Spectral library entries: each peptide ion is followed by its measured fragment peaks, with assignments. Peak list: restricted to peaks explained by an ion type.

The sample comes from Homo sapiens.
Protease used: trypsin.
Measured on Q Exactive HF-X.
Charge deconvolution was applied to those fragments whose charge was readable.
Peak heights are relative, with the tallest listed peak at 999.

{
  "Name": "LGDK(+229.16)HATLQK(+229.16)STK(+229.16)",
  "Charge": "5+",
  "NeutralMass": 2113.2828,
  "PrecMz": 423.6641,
  "mz_values": [1550.944, 1522.959, 1263.806, 1246.782, 1193.687, 1065.628, 1049.675, 1047.620, 1037.632, 1032.648, 952.544, 934.532, 924.548, 921.615, 903.604, 851.496, 833.488, 823.501, 780.458, 752.464, 700.458, 667.375, 643.399, 610.352, 566.363, 564.357, 530.315, 477.324, 376.277, 230.171, 171.113, 143.118, 110.071, 101.071],
  "intensity_values": [29, 28, 17, 21, 18, 105, 25, 72, 107, 42, 226, 179, 72, 170, 20, 161, 17, 117, 94, 148, 12, 67, 27, 17, 17, 128, 49, 130, 304, 999, 12, 15, 259, 88],
  "ann": ["b10", "a10", "y7", "y7-NH3", "b9", "b8", "y5", "b8-H2O", "a8", "y5-NH3", "b7", "b7-H2O", "a7", "y4", "y4-H2O", "b6", "b6-H2O", "a6", "b5", "a5", "TLQK(+229.16) internal", "GDK(+229.16)H internal", "b4", "DK(+229.16)H internal", "K(+229.16)HA internal", "y3", "GDK(+229.16) internal", "y2", "y1", "intact tag", "b2", "a2", "immonium H", "immonium Q"]
}
Probability correct: 99%

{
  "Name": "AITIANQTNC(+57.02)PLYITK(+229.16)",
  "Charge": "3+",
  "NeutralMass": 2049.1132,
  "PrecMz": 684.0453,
  "mz_values": [1087.524, 963.610, 866.558, 753.473, 735.462, 712.399, 590.409, 572.398, 477.325, 470.298, 459.315, 452.288, 415.194, 399.261, 381.251, 376.277, 376.130, 374.208, 371.176, 344.158, 326.146, 314.147, 286.177, 277.155, 275.082, 268.166, 249.160, 243.109, 230.171, 230.115, 216.098, 215.140, 212.103, 211.145, 198.088, 197.129, 187.145, 186.088, 185.129, 183.150, 158.093, 157.134, 136.076, 133.043, 101.071],
  "intensity_values": [47, 123, 41, 415, 18, 31, 595, 26, 999, 30, 21, 28, 25, 46, 85, 481, 40, 66, 61, 52, 30, 46, 262, 30, 25, 259, 102, 71, 430, 16, 37, 105, 27, 146, 29, 29, 158, 29, 262, 233, 19, 348, 514, 142, 35],
  "ann": ["b10", "y6", "y5", "y4", "y4-H2O", "b7", "y3", "y3-H2O", "y2", "b5", "y2-H2O", "b5-H2O", "ANQT internal", "b4", "b4-H2O", "y1", "TNC(+57.02) internal", "PLY internal", "C(+57.02)PL internal", "NQT internal", "NQT-H2O internal", "ANQ internal", "b3", "LY internal", "NC(+57.02) internal", "b3-H2O", "LY-CO internal", "NQ internal", "intact tag", "QT internal", "TN internal", "IT internal", "QT-H2O internal", "PL internal", "TN-H2O internal", "IT-H2O internal", "IT-CO internal", "AN internal", "b2", "PL-CO internal", "AN-CO internal", "a2", "immonium Y", "immonium C(cam)", "immonium Q"]
}
Probability correct: 99%

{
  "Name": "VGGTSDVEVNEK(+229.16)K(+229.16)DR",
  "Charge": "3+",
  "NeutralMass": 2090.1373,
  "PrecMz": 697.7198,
  "mz_values": [1992.081, 1975.069, 1935.061, 1918.039, 1900.021, 1861.019, 1758.983, 1689.960, 1672.939, 1574.932, 1475.863, 1457.844, 1346.819, 1329.795, 1247.749, 1230.727, 1133.708, 1004.665, 779.463, 517.227, 499.217, 384.189, 315.167, 304.115, 297.157, 287.172, 230.171, 216.099, 214.119, 198.088, 175.120, 159.077, 158.093, 157.098, 112.087],
  "intensity_values": [407, 492, 232, 155, 36, 52, 68, 350, 96, 999, 404, 125, 284, 50, 176, 67, 53, 129, 43, 26, 44, 24, 35, 28, 89, 35, 321, 98, 199, 56, 604, 81, 30, 399, 36],
  "ann": ["y14", "y14-NH3", "y13", "y13-NH3", "b14-NH3", "y12-NH3", "y11-H2O", "y10", "y10-NH3", "y9", "y8", "y8-H2O", "y7", "y7-NH3", "y6", "y6-NH3", "y5", "y4", "y9-NH3++", "b6", "b6-H2O", "b5-H2O", "b4", "TSD internal", "b4-H2O", "a4", "intact tag", "GGT internal", "b3", "GGT-H2O internal", "y1", "GT internal", "y1-NH3", "b2", "immonium R-NH3"]
}
Probability correct: 99%

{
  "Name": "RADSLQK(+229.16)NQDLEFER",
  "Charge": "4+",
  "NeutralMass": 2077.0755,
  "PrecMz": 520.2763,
  "mz_values": [1368.709, 1142.651, 1028.611, 1011.586, 1000.614, 808.386, 693.362, 600.369, 580.274, 562.264, 543.290, 515.296, 451.231, 430.206, 412.195, 402.211, 343.174, 304.162, 287.136, 230.171, 175.119, 158.093, 120.081, 112.087, 102.055, 101.071],
  "intensity_values": [69, 58, 135, 45, 105, 68, 144, 36, 94, 45, 143, 41, 170, 307, 63, 37, 171, 42, 36, 999, 400, 45, 179, 67, 127, 150],
  "ann": ["b10-NH3", "b8", "b7", "b7-NH3", "a7", "y6", "y5", "QK(+229.16)N internal", "y4", "y4-H2O", "b5", "a5", "y3", "b4", "b4-H2O", "a4", "b3", "y2", "y2-NH3", "intact tag", "y1", "y1-NH3", "immonium F", "immonium R-NH3", "immonium E", "immonium Q"]
}
Probability correct: 99%